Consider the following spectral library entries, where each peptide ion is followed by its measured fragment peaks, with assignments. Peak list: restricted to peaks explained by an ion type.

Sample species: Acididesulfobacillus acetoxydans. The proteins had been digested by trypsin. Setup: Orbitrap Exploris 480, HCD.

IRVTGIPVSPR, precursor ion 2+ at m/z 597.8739
<175.119, 100.0> [y1+]|<925.553, 88.5> [y9+]|<555.328, 65.8> [y5+]|<253.168, 61.7> [b2-NH3+]|<255.148, 44.2> [y2-NH3+]|<640.415, 39.4> [b6+]|<826.471, 39.1> [y8+]|<270.193, 36.2> [b2+]|<923.572, 35.4> [b9+]|<836.531, 33.7> [b8+]|
<158.093, 33.7> [y1-NH3+]|<588.869, 23.3> [prec-H2O++]|<359.211, 17.1> [y3+]|<342.180, 16.1> [y3-NH3+]
Reliability: confident, 99%

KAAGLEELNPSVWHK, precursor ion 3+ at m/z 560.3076
<753.404, 100.0> [y6+]|<699.372, 81.1> [b7+]|<129.103, 79.4> [y1-H2O+]|<110.072, 60.7> [immonium H]|<425.725, 57.7> [y7-H2O++ isotope]|<425.222, 52.8> [y7-H2O++]|<253.167, 49.6> [b3-H2O+]|<377.207, 43.2> [y6++]|<552.316, 42.5> [b6-H2O+]|<570.327, 39.1> [b6+]|
<102.056, 30.1> [immonium E]|<656.352, 25.9> [y5+]|<867.451, 25.3> [y7+]|<812.452, 23.5> [b8+]|<849.443, 20.8> [y7-H2O+]|<470.253, 20.7> [y3+]|<147.114, 19.4> [y1+]|<441.285, 18.7> [b5+]|<605.326, 16.4> [b12++]|<681.359, 13.7> [b7-H2O+]|
<569.327, 13.6> [y4+]|<130.087, 12.8> [y1-NH3+]|<434.230, 12.0> [y7++]|<271.177, 12.0> [b3+]
Reliability: confident, 99%